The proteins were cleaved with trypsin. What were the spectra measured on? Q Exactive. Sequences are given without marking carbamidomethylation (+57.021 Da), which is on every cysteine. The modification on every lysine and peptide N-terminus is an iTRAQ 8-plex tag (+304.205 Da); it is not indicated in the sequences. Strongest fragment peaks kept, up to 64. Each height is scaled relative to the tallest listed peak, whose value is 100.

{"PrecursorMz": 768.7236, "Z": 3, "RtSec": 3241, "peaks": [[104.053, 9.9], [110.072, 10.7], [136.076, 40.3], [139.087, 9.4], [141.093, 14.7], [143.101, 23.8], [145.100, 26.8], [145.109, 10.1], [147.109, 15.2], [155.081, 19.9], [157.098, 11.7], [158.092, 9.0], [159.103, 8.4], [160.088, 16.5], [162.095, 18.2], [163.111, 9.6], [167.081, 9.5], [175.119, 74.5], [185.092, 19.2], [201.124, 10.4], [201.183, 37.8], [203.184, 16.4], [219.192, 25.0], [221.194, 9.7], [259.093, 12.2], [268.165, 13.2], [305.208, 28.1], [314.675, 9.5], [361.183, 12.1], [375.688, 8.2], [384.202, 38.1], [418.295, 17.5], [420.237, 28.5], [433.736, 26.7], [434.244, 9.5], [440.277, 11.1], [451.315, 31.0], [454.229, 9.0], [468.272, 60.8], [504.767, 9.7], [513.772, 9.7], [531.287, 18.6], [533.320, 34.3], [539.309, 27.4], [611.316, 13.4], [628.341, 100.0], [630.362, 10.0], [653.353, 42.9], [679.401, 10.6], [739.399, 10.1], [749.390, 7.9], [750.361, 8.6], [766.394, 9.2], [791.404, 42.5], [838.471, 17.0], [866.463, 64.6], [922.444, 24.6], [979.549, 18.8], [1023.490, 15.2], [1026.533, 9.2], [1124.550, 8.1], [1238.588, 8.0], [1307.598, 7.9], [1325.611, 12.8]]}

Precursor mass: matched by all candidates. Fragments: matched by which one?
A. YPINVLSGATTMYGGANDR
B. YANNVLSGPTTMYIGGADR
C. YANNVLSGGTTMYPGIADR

(C)
Matched b and y fragment ions: 2 for A, 9 for B and 16 for C.

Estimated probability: 99%
Labelled peaks: Imm-M 104.053, Imm-Y 136.076, internal PG 155.081, y1-NH3 158.092, y1 175.119, internal LS 201.124, internal PGI 268.165, y6++ 314.675, y3 361.183, a1 440.277, internal PGIAD 454.229, b1 468.272, y5 531.287, b2 539.309, y6-NH3 611.316, y6 628.341, b3 653.353, b4-H2O 749.390, b4-NH3 750.361, y7 791.404, a5 838.471, b5 866.463, y8 922.444, b6 979.549, y9 1023.490, y10 1124.550, y12 1238.588, y13-H2O 1307.598, y13 1325.611